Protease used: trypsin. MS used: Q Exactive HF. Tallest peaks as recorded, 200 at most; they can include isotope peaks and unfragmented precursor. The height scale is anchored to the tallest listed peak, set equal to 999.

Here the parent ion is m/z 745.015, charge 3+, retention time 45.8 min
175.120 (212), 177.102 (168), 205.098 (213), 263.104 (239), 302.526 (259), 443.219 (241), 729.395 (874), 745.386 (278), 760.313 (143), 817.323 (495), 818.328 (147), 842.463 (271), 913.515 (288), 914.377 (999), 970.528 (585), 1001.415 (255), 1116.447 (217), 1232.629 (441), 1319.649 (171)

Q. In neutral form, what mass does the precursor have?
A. (m/z − 1.00728) × 3 = 2232.023 Da.

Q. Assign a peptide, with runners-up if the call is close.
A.
1. VRLTGSDLAGFDSPGSDDHMR (confidence 0.99)

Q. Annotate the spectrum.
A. 914.377 (y8); 729.395 (b7); 970.528 (b10); 817.323 (y7); 1232.629 (b12); 913.515 (b9); 842.463 (b8); 1001.415 (y9); 443.219 (y3); 263.104 (internal FD); 1116.447 (y10); 205.098 (internal GF); 175.120 (y1); 1319.649 (b13); 177.102 (internal GF-CO); 818.328 (y7 13C); 760.313 (y6)

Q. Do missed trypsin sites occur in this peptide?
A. n = 1; after R2.

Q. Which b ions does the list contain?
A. b7, b8, b9, b10, b12 and b13.